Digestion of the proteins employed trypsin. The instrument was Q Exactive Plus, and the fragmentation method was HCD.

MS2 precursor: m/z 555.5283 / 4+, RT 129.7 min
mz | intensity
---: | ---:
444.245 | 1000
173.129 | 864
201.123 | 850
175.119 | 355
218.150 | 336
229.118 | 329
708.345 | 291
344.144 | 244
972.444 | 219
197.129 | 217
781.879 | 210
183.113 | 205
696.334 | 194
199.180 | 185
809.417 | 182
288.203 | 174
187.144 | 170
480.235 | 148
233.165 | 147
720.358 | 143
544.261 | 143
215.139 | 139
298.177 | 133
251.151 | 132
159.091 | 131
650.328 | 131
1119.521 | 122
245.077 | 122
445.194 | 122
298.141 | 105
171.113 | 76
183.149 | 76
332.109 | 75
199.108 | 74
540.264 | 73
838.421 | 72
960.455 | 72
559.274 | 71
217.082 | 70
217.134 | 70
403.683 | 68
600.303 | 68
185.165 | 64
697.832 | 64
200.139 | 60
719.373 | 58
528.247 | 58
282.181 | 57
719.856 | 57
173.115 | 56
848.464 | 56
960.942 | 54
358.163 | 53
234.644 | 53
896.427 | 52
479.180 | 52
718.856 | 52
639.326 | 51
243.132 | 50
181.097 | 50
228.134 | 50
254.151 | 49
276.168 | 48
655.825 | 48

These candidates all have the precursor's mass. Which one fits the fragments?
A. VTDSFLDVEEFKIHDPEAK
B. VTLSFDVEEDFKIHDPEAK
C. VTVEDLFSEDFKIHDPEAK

Candidate C.

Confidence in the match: 99%
Ion assignments: 218.15 [y2] | 444.25 [y4] | 559.27 [y5] | 696.33 [y6] | 809.42 [y7] | 600.30 [y10++] | 708.35 [y12++] | 781.88 [y13++] | 838.42 [y14++] | 960.46 [y16++] | 201.12 [b2] | 544.26 [b5] | 200.14 [y2-H2O] | 655.83 [y11-H2O++] | 183.11 [b2-H2O] | 282.18 [b3-H2O] | 173.13 [a2] | 217.08 [int. SE] | 229.12 [int. VE] | 245.08 [int. ED] | 251.15 [int. IH] | 276.17 [int. FK] | 298.14 [int. PEA] | 332.11 [int. SED] | 344.14 [int. VED] | 358.16 [int. EDL] | 445.19 [int. TVED] | 479.18 [int. FSED]